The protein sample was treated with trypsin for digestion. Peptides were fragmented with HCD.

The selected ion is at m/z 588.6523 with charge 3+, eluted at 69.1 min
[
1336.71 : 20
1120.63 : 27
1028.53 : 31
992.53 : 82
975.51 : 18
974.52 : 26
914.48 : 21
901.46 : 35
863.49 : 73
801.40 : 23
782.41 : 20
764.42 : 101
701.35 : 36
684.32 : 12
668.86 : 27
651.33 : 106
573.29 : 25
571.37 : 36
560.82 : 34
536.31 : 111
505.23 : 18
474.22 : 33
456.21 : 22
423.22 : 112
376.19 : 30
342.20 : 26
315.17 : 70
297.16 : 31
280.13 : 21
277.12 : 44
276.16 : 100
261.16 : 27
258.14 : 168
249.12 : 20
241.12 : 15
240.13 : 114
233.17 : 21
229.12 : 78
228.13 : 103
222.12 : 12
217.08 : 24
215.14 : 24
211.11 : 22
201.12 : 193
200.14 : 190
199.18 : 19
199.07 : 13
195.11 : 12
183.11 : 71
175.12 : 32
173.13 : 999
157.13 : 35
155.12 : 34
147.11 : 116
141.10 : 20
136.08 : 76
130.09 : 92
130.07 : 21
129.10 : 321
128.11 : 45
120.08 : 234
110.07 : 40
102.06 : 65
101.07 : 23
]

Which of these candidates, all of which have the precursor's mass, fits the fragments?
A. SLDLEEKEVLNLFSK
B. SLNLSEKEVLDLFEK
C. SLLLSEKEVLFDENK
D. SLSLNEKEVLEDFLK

B: SLNLSEKEVLDLFEK. Match counts for b and y ions: 3 for A, 16 for B, 5 for C and 10 for D.

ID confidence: 99%
Interpreted peaks: 147.11 = y1; 276.16 = y2; 423.22 = y3; 536.31 = y4; 651.33 = y5; 764.42 = y6; 863.49 = y7; 992.53 = y8; 1120.63 = y9; 560.82 = y9^2+; 1336.71 = y11; 668.86 = y11^2+; 782.41 = y13^2+; 201.12 = b2; 315.17 = b3; 901.46 = b8; 129.10 = y1-H2O; 130.09 = y1-NH3; 258.14 = y2-H2O; 130.07 = y2-NH3^2+; 974.52 = y8-H2O; 975.51 = y8-NH3; 183.11 = b2-H2O; 297.16 = b3-H2O; 173.13 = a2; 199.07 = int(SE-H2O); 200.14 = int(LN-CO); 211.11 = int(EV-H2O); 217.08 = int(SE); 228.13 = int(LN); 229.12 = int(EV); 233.17 = int(LF-CO); 249.12 = int(FE-CO); 261.16 = int(LF); 277.12 = int(FE); 342.20 = int(EVL); 376.19 = int(DLF); 474.22 = int(SEKE); 505.23 = int(DLFE); 102.06 = Imm-E; 120.08 = Imm-F